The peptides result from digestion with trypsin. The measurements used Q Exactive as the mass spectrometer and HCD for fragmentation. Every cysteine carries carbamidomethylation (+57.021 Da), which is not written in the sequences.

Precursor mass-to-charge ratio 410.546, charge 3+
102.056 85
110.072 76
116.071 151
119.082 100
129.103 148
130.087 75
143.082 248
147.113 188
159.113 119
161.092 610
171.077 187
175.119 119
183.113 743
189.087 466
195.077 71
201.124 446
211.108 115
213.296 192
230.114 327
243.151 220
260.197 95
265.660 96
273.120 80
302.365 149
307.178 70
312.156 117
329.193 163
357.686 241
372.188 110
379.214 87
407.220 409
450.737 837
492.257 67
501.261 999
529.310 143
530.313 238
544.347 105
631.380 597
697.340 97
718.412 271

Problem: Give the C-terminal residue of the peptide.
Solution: Arginine [R].

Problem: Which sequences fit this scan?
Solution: EVTSVNDRPGR
Confidence: 99%
Next best: none found

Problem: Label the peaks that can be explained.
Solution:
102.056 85 a1
110.072 76 ?
116.071 151 ?
119.082 100 ?
129.103 148 ?
130.087 75 ?
143.082 248 ?
147.113 188 ?
159.113 119 ?
161.092 610 internal TS-28
171.077 187 internal TS-18
175.119 119 y1
183.113 743 ?
189.087 466 internal TS
195.077 71 ?
201.124 446 a2
211.108 115 b2-18
213.296 192 ?
230.114 327 ?
243.151 220 y4(2+)
260.197 95 ?
265.660 96 ?
273.120 80 ?
302.365 149 ?
307.178 70 ?
312.156 117 b3-18
329.193 163 y3
357.686 241 y6(2+)
372.188 110 ?
379.214 87 ?
407.220 409 y7(2+)
450.737 837 y8(2+)
492.257 67 y9-18(2+)
501.261 999 y9(2+)
529.310 143 ?
530.313 238 ?
544.347 105 ?
631.380 597 ?
697.340 97 y6-17
718.412 271 ?

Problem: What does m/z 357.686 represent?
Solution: The ion at m/z 357.686 is y6(2+), corresponding to the last 6 residues (NDRPGR), charge 2+.

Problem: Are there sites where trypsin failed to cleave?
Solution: Count: 0.

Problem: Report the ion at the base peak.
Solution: Ion: y9(2+). m/z: 501.261. Corresponds to the last 9 residues (TSVNDRPGR), charge 2+.